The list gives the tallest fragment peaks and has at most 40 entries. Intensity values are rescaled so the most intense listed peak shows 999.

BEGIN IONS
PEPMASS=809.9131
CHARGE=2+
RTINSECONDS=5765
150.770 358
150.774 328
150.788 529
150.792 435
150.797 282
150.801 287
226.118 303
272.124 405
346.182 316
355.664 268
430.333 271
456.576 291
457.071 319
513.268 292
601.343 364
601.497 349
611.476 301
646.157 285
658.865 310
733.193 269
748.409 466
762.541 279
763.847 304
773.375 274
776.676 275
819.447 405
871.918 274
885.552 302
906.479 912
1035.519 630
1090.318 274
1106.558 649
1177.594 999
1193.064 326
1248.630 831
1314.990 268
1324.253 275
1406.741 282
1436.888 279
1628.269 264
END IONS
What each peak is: y3 +GNR at 346.18 | y6 +ALA at 601.34 | y7 +F at 748.41 | y8 +A at 819.45 | y9 +S at 906.48 | y10 +E at 1035.52 | y11 +A at 1106.56 | y12 +A at 1177.59 | y13 +A at 1248.63 | b3 +EAA at 272.12 | b6 +VAA at 513.27
Best candidate: EAAVAAAESAFALAGNR
Estimated probability: 0.98
Modifications: none
Molecular formula: C69H111N21O24
Calculated mass: 1617.8111 Da
Share of listed intensity explained: 41%
Bond coverage: 10 of 16
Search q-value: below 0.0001
Protein match: Elongation factor EF-3 (CHLRE_14g615950v5, A0A2K3CXL2)
Residues: 267-283
Measured neutral mass: 1617.812 Da
Order not shown by the fragments: E1-A3, A12-A14, G15-R17

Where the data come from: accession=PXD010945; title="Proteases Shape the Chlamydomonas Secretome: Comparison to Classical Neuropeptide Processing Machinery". Sample from Chlamydomonas reinhardtii. The sample: material: soluble secretome of mating gametes; extract: SDS-PAGE gel slice, tryptic digest. Protease: trypsin. Instrument used: Orbitrap Fusion.